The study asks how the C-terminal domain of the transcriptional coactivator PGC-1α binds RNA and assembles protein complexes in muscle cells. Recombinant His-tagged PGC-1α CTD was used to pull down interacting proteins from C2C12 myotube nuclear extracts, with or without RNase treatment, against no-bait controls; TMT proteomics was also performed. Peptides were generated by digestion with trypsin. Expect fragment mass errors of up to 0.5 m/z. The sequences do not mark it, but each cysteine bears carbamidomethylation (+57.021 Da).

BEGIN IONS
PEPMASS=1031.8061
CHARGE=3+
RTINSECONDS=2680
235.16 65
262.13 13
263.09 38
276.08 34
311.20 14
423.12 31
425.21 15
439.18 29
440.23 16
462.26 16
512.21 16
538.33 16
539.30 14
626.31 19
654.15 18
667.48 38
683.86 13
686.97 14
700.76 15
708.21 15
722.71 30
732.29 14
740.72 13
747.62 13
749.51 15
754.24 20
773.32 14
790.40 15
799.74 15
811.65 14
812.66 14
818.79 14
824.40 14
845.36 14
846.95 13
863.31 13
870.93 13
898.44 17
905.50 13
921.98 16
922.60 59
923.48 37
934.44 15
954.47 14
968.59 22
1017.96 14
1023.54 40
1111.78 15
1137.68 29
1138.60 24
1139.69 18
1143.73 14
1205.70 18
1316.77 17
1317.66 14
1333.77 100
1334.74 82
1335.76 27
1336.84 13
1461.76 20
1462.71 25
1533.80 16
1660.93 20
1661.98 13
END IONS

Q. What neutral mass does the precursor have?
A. The expression (m/z − 1.00728) × 3 evaluates to 3092.396 Da.

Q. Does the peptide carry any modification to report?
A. None to report.

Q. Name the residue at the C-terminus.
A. R (arginine).

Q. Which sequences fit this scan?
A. {"VYCDFSTGETCIQAQPVNTPAKNSYSR": "near certain"}

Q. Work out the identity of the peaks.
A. 235.16 (a2), 262.13 (y2), 263.09 (b2), 423.12 (b3), 425.21 (y3), 512.21 (y4), 538.33 (b4), 626.31 (y5), 667.48 (y12++), 754.24 (y6 or b6-H2O), 845.36 (a7), 905.50 (y8-NH3), 922.60 (y8), 923.48 (y8 iso1), 1017.96 (y18++), 1023.54 (y9), 1137.68 (y10), 1138.60 (y10 iso1), 1316.77 (y12-NH3), 1317.66 (y12-NH3 iso1), 1333.77 (y12), 1334.74 (y12 iso1), 1461.76 (y13), 1660.93 (y15), 1661.98 (y15 iso1)